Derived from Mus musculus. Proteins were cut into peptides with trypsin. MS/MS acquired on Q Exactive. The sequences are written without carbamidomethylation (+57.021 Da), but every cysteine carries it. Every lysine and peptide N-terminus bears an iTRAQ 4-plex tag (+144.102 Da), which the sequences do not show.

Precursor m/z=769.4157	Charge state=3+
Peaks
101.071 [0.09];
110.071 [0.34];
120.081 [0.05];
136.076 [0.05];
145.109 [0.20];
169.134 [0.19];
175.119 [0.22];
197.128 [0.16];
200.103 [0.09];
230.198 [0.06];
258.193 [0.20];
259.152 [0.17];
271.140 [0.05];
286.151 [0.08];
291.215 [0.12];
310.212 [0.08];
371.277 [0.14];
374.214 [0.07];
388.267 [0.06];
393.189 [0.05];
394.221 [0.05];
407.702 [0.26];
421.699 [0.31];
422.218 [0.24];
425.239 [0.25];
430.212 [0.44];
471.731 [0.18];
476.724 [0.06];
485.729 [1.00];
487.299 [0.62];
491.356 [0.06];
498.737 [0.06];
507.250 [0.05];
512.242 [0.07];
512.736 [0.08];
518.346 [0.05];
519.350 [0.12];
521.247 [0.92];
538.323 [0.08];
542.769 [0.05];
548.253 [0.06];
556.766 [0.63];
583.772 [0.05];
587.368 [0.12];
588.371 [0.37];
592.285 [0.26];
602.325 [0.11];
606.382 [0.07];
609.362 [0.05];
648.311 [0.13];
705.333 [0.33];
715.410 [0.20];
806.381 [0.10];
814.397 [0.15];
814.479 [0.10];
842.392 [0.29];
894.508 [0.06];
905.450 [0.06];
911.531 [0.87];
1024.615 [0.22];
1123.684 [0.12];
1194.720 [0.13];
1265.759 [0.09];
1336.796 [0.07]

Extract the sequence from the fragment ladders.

For precursor m/z 769.4157 and charge 3+: neutral mass 2305.225 Da.

Stepping through the y ions from the C-terminus, beginning from water plus a proton (19.018):
y1 175.119: +156.101 = R
y3 374.214: +199.095 = perhaps A + Q (order unknown)
y4 487.299: +113.085 = L/I
y5 602.325: +115.026 = D
y6 715.410: +113.085 = L/I
y7 814.479: +99.069 = V
y8 911.531: +97.052 = P
y9 1024.615: +113.084 = L/I
y10 1123.684: +99.069 = V
y11 1194.720: +71.036 = A
y12 1265.759: +71.039 = A
y13 1336.796: +71.037 = A
MH+ exceeds the last y ion by 969.44, corresponding to a gap, not read here

Reading the b ions from the N-terminus, with a proton (1.007) as the start:
b1 259.152: +258.145 = N with the terminal +144.10
b2 422.218: +163.066 = Y
b4 648.311: +226.093 = perhaps E + P (order unknown)
b5 705.333: +57.022 = G
b6 842.392: +137.059 = H

Given the precursor mass, the b ion at 842.392 and the y ion at 1336.796 break bonds that are 128.05 apart: Q

Partial sequence: NY{226.093}GHQAAAVLPVLDL{199.095}R. Any L could be I.

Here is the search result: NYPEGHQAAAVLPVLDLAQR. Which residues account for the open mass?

226.093: PE, 226.095 by calculation
199.095: AQ, 199.096 by calculation
Total: 2305.230 Da calculated, 2305.225 Da from the precursor.

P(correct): 99%
Assignments:
175.119 y1
374.214 y3
487.299 y4
602.325 y5
715.410 y6
814.479 y7
911.531 y8
1024.615 y9
1123.684 y10
1194.720 y11
1265.759 y12
1336.796 y13
259.152 b1
422.218 b2
648.311 b4
705.333 b5
842.392 b6
421.699 b6++
485.729 b7++
521.247 b8++
556.766 b9++
592.285 b10++
286.151 y2-NH3
476.724 b7-H2O++
512.242 b8-H2O++
512.736 b8-NH3++
548.253 b9-NH3++
583.772 b10-NH3++
394.221 a2
814.397 a6
169.134 int. PV-CO
197.128 int. PV
200.103 int. QA
271.140 int. QAA
310.212 int. VLP
425.239 int. PVLD
538.323 int. PVLDL
609.362 int. PVLDLA
101.071 immonium Q
110.071 immonium H
136.076 immonium Y
145.109 whole tag